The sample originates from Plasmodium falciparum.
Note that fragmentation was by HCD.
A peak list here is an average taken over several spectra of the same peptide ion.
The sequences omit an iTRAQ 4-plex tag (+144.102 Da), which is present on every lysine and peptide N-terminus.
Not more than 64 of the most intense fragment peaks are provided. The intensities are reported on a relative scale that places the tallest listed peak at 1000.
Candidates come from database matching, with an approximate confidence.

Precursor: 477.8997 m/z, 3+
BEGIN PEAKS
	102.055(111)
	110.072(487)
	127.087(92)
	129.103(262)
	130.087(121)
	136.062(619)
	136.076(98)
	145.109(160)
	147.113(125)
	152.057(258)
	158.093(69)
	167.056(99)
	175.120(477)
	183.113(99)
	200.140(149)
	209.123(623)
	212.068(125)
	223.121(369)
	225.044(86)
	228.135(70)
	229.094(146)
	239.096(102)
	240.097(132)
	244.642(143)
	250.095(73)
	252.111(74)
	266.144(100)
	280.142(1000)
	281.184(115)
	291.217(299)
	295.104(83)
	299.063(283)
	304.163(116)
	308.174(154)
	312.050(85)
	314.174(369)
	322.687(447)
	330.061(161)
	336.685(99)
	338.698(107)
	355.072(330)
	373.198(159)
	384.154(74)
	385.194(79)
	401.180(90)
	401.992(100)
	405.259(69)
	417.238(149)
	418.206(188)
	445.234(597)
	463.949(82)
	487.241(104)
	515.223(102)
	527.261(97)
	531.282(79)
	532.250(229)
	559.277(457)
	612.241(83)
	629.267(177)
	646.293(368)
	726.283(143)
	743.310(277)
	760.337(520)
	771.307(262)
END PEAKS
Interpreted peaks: 175.12 [y1 +R]; 304.16 [y2 +E]; 418.21 [y3 +N]; 532.25 [y4 +N]; 646.29 [y5 +N]; 760.34 [y6 +N]; 308.17 [b1 +Y]; 445.23 [b2 +H]; 223.12 [b2 2+]; 559.28 [b3 +N]; 280.14 [b3 2+]; 336.69 [b4 2+ +I]; 158.09 [y1-NH3]; 401.18 [y3-NH3]; 515.22 [y4-NH3]; 743.31 [y6-NH3]; 385.19 [b5-NH3 2+]; 417.24 [a2]; 531.28 [a3]; 200.14 [int NI-CO]; 228.14 [int NI]; 229.09 [int NN]; 252.11 [int HN]; 102.06 [immonium E]; 110.07 [immonium H]; 136.08 [immonium Y]; 145.11 [cleaved tag]
Rank 1: YHNINNNNER (0.99)
Calculated monoisotopic mass: 1430.6773 Da; Order taken from the database: none